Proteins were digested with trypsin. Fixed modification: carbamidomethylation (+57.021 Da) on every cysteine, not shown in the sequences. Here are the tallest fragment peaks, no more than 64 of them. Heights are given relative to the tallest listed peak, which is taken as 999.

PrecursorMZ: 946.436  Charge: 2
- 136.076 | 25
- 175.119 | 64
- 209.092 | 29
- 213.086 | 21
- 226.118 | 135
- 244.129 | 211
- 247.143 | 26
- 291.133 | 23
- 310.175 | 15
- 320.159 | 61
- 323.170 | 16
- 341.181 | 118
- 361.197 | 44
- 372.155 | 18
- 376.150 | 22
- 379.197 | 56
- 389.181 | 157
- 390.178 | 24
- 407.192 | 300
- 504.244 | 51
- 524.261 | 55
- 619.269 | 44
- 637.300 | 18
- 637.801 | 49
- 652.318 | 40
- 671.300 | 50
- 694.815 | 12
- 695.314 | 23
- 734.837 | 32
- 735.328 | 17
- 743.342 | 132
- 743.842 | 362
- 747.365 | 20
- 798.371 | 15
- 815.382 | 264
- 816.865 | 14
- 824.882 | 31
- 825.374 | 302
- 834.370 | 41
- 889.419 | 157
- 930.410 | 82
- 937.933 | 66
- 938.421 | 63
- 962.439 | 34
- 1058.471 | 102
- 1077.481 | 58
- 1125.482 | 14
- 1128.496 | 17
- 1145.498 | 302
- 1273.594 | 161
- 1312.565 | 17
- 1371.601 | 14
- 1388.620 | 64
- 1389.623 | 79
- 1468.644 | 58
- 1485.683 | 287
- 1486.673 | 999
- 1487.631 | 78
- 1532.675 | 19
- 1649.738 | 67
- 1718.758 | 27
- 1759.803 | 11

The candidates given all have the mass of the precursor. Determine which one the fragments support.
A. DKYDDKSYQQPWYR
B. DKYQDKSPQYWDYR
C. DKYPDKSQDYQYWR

DKYPDKSQDYQYWR, choice C. Matched b and y ions per candidate: 7 for A, 8 for B and 20 for C.

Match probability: 0.99
Assignments: {"y1+": 175.119, "y2+": 361.197, "y3+": 524.261, "y4+": 652.318, "y5+": 815.382, "y6+": 930.410, "y7+": 1058.471, "y8+": 1145.498, "y9+": 1273.594, "y9++": 637.300, "y10+": 1388.620, "y10++": 694.815, "y11+": 1485.683, "y11++": 743.342, "b2+": 244.129, "b3+": 407.192, "b4+": 504.244, "b5+": 619.269, "b6+": 747.365, "b9+": 1077.481, "y10-NH3+": 1371.601, "y11-NH3+": 1468.644, "y13-NH3+": 1759.803, "b2-H2O+": 226.118, "b3-H2O+": 389.181, "a3+": 379.197, "PD internal": 213.086, "PDK internal": 341.181, "YPD internal": 376.150, "PDKSQD internal": 671.300, "imm(Y)": 136.076, "y10+ M+1": 1389.623}